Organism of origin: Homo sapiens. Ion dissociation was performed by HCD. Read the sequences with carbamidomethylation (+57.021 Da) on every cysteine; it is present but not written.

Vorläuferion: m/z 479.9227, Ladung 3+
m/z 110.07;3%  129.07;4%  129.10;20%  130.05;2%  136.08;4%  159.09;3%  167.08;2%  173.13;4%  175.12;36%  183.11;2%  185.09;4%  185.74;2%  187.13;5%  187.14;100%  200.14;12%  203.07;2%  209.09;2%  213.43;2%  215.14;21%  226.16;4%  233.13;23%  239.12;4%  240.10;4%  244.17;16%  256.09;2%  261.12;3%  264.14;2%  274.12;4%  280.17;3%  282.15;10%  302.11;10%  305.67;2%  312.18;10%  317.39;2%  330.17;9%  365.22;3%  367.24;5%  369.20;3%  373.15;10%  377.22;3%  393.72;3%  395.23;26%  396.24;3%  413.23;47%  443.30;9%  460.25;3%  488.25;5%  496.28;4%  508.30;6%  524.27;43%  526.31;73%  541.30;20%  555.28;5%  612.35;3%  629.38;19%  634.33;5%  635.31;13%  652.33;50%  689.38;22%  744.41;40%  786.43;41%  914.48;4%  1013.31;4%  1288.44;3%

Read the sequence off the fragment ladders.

The precursor at m/z 479.9227 with charge 3+ has a neutral mass of 1436.746 Da.

With water plus a proton (19.018) as the starting point, the y ladder from the C-terminus reads:
y1 175.12: +156.10 = R
y2 312.18: +137.06 = H
y3 413.23: +101.05 = T
y4 526.31: +113.08 = L/I
y5 689.38: +163.07 = Y
y6 786.43: +97.05 = P
y7 914.48: +128.05 = Q
Last y ion to MH+: 523.27 = residues left unassigned

We read the b series from the N-terminus, starting from a proton (1.007):
b ion 282.15: +281.14 = residues left unassigned
b ion 395.23: +113.08 = L/I
b ion 524.27: +129.04 = E
b ion 652.33: +128.06 = Q

These steps get as far as [281.14]LEQPYLTHR, leaving the gaps open. Read L as L or I.

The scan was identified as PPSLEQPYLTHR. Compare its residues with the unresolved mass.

281.14: PPS, 281.138 by calculation
Calculated mass 1436.741 Da; observed 1436.746 Da.

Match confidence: 98%
Marked peaks:
mz,ion
175.12,y(1) +R
312.18,y(2) +H
413.23,y(3) +T
526.31,y(4) +L
689.38,y(5) +Y
786.43,y(6) +P
393.72,y(6)(2+)
914.48,y(7) +Q
282.15,b(3) +PPS
395.23,b(4) +L
524.27,b(5) +E
652.33,b(6) +Q
508.30,y(4)-18
264.14,b(3)-18
377.22,b(4)-18
634.33,b(6)-18
635.31,b(6)-17
367.24,a(4)
496.28,a(5)
167.08,PS-18 internal
185.09,PS internal
187.14,LT-28 internal
215.14,LT internal
233.13,PY-28 internal
239.12,TH internal
261.12,PY internal
330.17,SLE internal
555.28,PSLEQ internal
110.07,imm H
136.08,imm Y